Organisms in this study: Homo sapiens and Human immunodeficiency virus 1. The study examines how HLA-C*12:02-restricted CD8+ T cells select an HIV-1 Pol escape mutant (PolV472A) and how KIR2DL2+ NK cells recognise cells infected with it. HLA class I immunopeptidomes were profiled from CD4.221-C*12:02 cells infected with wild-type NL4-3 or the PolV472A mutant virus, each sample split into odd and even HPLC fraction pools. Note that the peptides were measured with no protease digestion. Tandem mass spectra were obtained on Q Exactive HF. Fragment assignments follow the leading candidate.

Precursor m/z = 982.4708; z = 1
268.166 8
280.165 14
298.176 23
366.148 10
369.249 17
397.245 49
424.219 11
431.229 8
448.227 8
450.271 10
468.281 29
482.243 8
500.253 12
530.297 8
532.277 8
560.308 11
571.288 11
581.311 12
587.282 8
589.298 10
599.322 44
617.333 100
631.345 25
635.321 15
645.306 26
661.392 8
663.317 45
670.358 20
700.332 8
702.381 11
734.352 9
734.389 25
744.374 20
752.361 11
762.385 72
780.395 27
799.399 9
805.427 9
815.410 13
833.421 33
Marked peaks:
mz,ion
617.33,y6
762.39,b7
397.25,internal PSLV
663.32,b6
599.32,y6-18
833.42,b8
468.28,internal PSLVA
780.40,y7
645.31,b6-18
734.39,a7
298.18,internal PSL
744.37,b7-18
635.32,a6
280.17,internal PSL-18
815.41,b8-18
366.15,b3
805.43,a8
Best candidate: MAYPSLVAM (99%)
Chemical formula: C44H71N9O12S2
Theoretical neutral mass: 981.4664 Da
Precursor mass error: -2.9 ppm
Share of listed intensity explained: 69%
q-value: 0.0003